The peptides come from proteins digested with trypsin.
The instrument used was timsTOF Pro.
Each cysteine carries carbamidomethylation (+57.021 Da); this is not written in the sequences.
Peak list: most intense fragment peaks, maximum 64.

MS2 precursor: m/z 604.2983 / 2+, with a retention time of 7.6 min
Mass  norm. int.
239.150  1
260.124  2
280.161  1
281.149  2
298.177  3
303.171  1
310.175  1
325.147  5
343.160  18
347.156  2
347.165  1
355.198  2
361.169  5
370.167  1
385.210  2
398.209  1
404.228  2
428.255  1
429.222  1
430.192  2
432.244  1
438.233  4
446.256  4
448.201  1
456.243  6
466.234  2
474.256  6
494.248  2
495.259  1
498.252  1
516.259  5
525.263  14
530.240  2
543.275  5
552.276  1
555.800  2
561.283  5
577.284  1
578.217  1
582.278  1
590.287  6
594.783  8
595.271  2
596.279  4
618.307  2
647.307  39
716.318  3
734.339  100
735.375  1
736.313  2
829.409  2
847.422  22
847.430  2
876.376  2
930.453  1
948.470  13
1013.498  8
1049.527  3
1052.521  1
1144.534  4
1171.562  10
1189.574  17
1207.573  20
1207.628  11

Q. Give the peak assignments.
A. 734.34 y7; 647.31 y6; 343.16 b4-H2O; 525.26 y10^2; 948.47 y9; 590.29 y5; 474.26 b5; 456.24 b5-H2O; 543.28 b6-H2O; 361.17 b4; 561.28 b6; 516.26 y10-H2O^2; 1049.53 y10; 716.32 y7-H2O; 260.12 b3; 618.31 b7; 404.23 y3; 847.43 y8; 466.23 y9-NH3^2; 829.41 y8-H2O; 930.45 y9-H2O; 552.28 y11-NH3^2

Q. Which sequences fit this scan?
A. SATTLSGGETQR (prob. 99%)